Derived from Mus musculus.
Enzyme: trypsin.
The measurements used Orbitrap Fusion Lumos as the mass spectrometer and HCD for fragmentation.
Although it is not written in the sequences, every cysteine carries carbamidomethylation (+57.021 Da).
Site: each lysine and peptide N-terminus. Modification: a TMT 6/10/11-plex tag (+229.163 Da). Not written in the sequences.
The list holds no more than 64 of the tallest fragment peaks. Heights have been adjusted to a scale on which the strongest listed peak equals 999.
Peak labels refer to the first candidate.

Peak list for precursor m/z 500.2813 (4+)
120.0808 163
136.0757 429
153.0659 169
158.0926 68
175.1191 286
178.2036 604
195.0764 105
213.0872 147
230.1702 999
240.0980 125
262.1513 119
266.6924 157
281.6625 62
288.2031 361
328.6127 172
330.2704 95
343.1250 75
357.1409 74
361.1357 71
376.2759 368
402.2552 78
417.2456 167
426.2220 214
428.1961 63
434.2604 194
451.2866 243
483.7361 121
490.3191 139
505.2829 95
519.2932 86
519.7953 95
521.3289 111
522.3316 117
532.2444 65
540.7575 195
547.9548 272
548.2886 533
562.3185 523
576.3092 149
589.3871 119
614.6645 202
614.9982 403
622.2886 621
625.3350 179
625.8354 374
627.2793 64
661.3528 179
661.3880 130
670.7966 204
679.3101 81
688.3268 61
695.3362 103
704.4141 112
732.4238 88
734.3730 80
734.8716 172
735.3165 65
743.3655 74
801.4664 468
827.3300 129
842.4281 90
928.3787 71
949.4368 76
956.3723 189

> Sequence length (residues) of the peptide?
Length: 13 residues.

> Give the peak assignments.
376.2759 -> y1, 266.6924 -> y2^2, 434.2604 -> b2, 562.3185 -> b3, 661.3880 -> b4, 732.4238 -> b5, 519.2932 -> y6-17^2, 625.3350 -> y8-17^2, 120.0808 -> immonium F, 230.1702 -> tag ion, 519.7953 -> y6-17^2+i

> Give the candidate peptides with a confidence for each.
GFQVAPDRHNDRK (near certain)

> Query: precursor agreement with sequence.
Referenced to the computed m/z of 500.2813, the error is 0.0 ppm.

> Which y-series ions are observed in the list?
y1 and y2.

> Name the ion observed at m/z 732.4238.
Identity of m/z 732.4238: b5 - the first 5 residues (GFQVA), charge 1+.